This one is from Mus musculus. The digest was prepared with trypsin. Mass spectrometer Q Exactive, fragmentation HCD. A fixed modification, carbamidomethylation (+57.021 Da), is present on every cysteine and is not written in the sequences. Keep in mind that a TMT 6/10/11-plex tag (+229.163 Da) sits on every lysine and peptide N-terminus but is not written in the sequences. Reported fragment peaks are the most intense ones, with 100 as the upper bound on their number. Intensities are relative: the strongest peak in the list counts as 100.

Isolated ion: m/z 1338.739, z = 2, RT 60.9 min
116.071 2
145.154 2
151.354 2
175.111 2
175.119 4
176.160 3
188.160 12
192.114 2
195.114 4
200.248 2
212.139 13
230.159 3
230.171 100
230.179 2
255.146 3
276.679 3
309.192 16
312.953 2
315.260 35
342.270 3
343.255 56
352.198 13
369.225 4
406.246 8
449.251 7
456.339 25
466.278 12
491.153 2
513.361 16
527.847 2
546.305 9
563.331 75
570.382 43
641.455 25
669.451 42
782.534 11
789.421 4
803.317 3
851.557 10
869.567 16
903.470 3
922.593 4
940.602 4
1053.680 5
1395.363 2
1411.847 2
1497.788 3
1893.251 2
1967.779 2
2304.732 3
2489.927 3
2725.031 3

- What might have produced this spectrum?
  1. ILGGVISAISEAAAQYNPEPPPPR (prob. 0.99)

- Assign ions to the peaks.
  175.119 y1 | 195.114 PP internal | 230.171 intact tag | 255.146 y2-NH3 | 315.260 a1 | 343.255 b1 | 352.198 y3-NH3 | 369.225 y3 | 449.251 y4-NH3 | 456.339 b2 | 466.278 y4 | 513.361 b3 | 546.305 y5-NH3 | 563.331 y5 | 570.382 b4 | 641.455 a5 | 669.451 b5 | 782.534 b6 | 789.421 y7 | 851.557 b7-H2O | 869.567 b7 | 903.470 y8 | 922.593 b8-H2O | 940.602 b8 | 1053.680 b9 | 1411.847 b13